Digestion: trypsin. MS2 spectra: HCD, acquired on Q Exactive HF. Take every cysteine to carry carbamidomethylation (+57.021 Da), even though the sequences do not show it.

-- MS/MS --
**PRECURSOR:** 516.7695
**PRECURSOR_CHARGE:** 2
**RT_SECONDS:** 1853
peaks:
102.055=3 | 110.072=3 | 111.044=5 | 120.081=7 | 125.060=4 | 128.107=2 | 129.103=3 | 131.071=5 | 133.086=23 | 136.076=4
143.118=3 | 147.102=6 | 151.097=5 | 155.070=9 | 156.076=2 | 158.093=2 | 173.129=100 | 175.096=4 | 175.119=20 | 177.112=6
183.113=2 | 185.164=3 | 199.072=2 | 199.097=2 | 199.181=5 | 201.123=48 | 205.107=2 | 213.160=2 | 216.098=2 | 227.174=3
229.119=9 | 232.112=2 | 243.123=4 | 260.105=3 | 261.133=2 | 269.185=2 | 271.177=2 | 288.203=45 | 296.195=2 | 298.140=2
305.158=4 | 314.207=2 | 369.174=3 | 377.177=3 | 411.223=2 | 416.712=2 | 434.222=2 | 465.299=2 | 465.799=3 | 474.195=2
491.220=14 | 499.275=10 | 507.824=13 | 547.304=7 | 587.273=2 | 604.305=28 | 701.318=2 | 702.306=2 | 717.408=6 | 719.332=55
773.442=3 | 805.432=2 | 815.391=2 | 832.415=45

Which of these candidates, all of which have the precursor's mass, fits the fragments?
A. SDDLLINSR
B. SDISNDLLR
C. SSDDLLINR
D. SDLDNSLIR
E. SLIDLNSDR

Best fit: E

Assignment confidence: 99%
Annotation: 173.129 a2 | 719.332 y6 | 201.123 b2 | 832.415 y7 | 604.305 y5 | 175.119 y1 | 491.220 y4 | 229.119 int(ID) | 199.181 int(LI-CO) | 377.177 y3 | 227.174 int(LI) | 314.207 b3 | 702.306 y6-NH3 | 416.712 y7^2 | 411.223 b4-H2O | 183.113 b2-H2O | 815.391 y7-NH3 | 701.318 y6-H2O | 158.093 y1-NH3 | 474.195 y4-NH3 | 296.195 b3-H2O | 587.273 y5-NH3